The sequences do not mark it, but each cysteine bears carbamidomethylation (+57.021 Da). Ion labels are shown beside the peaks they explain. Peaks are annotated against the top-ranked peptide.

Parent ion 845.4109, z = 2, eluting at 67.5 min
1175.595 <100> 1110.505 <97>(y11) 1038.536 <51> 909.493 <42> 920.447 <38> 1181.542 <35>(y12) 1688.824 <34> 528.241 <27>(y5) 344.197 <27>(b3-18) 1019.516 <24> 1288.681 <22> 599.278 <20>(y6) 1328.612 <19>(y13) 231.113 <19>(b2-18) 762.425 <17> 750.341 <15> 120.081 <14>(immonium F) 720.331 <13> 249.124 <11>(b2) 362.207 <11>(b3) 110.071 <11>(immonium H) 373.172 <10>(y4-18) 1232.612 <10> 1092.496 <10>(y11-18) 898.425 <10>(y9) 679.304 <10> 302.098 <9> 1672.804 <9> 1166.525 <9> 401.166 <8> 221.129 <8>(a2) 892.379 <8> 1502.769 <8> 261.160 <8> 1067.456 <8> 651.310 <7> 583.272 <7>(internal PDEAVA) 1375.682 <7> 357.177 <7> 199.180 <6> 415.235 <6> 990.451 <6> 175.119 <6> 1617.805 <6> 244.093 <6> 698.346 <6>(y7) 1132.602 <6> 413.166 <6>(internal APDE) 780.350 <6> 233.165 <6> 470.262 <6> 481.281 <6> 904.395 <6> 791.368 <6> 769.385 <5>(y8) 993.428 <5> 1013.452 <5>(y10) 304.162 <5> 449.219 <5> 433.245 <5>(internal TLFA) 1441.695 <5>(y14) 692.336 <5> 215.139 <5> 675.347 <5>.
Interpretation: FTLFAPDEAVAHGDTV - confident, 99%
Modifications: none
Elemental formula: C77H112N18O25
Share of listed intensity explained: 39%
Bond coverage: 10 of 15
Precursor neutral mass: 1688.807 Da

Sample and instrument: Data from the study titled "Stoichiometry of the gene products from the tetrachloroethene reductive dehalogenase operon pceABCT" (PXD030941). The protein sample was treated with trypsin for digestion. Spectrometer: Orbitrap Exploris 480.